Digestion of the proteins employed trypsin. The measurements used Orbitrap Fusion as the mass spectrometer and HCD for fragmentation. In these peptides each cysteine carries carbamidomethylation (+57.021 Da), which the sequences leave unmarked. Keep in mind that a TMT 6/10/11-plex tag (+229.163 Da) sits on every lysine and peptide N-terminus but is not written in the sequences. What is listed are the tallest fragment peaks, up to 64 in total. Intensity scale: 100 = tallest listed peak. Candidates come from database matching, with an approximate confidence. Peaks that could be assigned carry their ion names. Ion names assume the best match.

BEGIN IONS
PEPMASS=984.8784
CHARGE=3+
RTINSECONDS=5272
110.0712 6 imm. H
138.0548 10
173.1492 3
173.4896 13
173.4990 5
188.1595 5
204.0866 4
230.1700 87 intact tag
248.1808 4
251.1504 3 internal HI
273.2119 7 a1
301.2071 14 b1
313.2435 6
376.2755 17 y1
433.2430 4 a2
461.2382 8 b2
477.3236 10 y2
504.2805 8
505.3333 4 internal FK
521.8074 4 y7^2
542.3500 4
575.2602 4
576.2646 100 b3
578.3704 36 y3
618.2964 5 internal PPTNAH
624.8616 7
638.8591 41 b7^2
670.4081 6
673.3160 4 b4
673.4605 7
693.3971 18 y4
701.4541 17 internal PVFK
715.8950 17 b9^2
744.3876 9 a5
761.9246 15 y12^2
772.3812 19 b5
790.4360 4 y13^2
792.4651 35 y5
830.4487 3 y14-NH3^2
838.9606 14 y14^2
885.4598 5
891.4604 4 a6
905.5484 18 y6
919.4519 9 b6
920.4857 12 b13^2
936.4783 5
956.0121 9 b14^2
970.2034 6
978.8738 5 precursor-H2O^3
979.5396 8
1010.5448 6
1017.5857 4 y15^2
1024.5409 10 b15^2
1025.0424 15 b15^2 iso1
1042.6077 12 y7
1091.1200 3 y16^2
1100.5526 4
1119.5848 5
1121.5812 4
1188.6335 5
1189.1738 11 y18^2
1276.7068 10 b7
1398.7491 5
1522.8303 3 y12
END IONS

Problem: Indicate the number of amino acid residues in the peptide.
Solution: The peptide is 21 residues long.

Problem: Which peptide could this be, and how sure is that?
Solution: ACDPVFKPGPPTNAHIVDTTK
Assignment confidence: secure